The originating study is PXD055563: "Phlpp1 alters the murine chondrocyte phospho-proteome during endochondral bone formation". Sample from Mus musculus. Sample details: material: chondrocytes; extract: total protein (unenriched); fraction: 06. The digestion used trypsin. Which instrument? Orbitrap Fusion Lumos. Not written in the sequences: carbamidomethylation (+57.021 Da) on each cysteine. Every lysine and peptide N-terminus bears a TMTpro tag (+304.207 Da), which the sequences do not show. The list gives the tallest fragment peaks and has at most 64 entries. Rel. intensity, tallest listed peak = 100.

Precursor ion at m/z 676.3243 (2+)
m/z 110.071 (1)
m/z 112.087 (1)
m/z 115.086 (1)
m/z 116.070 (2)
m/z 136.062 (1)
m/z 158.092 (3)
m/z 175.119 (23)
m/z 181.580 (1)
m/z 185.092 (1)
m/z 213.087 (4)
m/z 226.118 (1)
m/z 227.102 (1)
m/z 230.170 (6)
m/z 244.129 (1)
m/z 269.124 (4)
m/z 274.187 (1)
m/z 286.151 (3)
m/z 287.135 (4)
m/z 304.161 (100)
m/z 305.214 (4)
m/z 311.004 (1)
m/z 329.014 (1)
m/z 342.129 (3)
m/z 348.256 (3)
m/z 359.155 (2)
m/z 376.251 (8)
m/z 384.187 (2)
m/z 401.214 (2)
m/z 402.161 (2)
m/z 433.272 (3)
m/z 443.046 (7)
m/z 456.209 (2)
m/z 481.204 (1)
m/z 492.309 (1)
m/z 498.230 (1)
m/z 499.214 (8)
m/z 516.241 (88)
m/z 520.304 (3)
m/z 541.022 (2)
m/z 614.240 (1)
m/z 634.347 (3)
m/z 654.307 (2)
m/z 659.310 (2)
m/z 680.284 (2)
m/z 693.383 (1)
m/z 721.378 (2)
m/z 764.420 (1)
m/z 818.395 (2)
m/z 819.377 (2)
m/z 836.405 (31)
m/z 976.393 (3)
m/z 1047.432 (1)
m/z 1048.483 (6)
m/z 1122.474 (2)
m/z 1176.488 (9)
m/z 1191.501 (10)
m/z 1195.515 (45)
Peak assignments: y1 = 175.119; y2 = 304.161; y4 = 516.241; y9 = 976.393; b1 = 376.251; b2 = 433.272; b3 = 520.304; b4 = 634.347; b5 = 721.378; b6 = 836.405; b8 = 1048.483; y1-NH3 = 158.092; y2-H2O = 286.151; y2-NH3 = 287.135; y3-NH3 = 402.161; y4-H2O = 498.230; y4-NH3 = 499.214; y5-NH3 = 614.240; b6-H2O = 818.395; b6-NH3 = 819.377; a1 = 348.256; a3 = 492.309; a5 = 693.383; internal-DP-CO = 185.092; internal-DP = 213.087; internal-PDE = 342.129; Imm-R-NH3 = 112.087; cleaved tag = 305.214
Proposed sequence: AGSNSDPDER (almost certain)
Mods: only the fixed ones
Monoisotopic mass: 1350.6336 Da
Intensity explained: 73%
Cleavages seen: 8 of 9
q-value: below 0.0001
Measured neutral mass: 1350.634 Da
Stretches of unproven order: P7-D8